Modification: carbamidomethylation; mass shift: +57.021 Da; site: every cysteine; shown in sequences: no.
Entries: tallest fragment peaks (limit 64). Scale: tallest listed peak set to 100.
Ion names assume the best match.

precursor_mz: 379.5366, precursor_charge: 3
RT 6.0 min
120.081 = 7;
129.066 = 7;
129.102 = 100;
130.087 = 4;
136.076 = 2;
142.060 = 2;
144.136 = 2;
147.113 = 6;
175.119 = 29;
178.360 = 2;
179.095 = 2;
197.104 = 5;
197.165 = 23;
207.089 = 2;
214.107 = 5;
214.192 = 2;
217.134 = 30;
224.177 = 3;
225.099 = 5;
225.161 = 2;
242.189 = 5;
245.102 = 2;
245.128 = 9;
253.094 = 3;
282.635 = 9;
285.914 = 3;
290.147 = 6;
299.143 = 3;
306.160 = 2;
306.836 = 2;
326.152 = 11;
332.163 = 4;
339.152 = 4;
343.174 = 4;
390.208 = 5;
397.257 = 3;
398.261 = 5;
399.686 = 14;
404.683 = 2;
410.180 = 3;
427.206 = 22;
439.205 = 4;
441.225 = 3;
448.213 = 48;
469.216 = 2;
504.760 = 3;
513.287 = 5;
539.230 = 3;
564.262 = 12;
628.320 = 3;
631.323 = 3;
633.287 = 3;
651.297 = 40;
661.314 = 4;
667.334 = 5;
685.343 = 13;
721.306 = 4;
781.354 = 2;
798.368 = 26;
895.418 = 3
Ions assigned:
ion	m/z
y1 +R	175.119
y2 +D	290.147
y3 +H	427.206
y3^2+	214.107
y4 +H	564.262
y4^2+	282.635
y5 +S	651.297
y5^2+	326.152
y6 +F	798.368
y6^2+	399.686
y7 +P	895.418
y7^2+	448.213
y7^3+	299.143
y8^2+ +I	504.760
b2 +KI	242.189
y3-NH3	410.180
y5-H2O	633.287
y7-H2O^2+	439.205
b2-H2O	224.177
b2-NH3	225.161
a2	214.192
SH-CO internal	197.104
SH-H2O internal	207.089
PF-CO internal	217.134
SH internal	225.099
PF internal	245.128
HD internal	253.094
PFS internal	332.163
PFSHHD internal	721.306
imm F	120.081
Call: KIPFSHHDR
Match confidence: 99%
Mods: none
Precursor error: -0.6 ppm
Matched intensity: 59%
Precursor neutral mass: 1135.588 Da
Order taken from the database: none

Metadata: The protein sample was treated with trypsin for digestion. Data acquired on Q Exactive HF.